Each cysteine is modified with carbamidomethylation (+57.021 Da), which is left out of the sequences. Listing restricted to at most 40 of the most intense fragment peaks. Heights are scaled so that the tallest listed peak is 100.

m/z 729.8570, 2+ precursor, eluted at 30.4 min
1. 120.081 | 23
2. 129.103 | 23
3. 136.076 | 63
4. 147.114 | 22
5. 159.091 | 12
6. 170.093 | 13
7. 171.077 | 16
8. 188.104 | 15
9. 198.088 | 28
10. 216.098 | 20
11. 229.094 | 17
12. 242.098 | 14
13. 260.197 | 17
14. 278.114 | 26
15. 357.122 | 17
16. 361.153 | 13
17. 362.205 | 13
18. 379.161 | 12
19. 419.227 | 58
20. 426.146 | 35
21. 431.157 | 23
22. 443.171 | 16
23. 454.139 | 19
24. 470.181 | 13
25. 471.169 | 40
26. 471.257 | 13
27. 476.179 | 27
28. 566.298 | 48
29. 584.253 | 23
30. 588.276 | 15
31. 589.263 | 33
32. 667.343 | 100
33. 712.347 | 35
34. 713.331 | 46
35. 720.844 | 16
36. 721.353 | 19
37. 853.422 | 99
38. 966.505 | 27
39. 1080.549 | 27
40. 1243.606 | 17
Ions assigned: 147.114 -> y1; 362.205 -> y4; 419.227 -> y5; 566.298 -> y6; 667.343 -> y7; 853.422 -> y8; 966.505 -> y9; 1080.549 -> y10; 1243.606 -> y11; 216.098 -> b2; 379.161 -> b3; 129.103 -> y1-H2O; 198.088 -> b2-H2O; 361.153 -> b3-H2O; 476.179 -> b4-NH3; 588.276 -> b5-H2O; 589.263 -> b5-NH3; 188.104 -> a2; 720.844 -> prec-H2O++; 278.114 -> internal-YN; 120.081 -> imm F; 136.076 -> imm Y; 159.091 -> imm W
Candidate sequences:
1. QSYNLWTFGGGTK	confident, 99%
Chemical formula: C67H95N17O20
Mass error: +3.8 ppm
Intensity explained: 66%
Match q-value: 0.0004
Observed mass: 1457.699 Da

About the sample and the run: Enzyme: trypsin. Acquired on Orbitrap Fusion Lumos with HCD.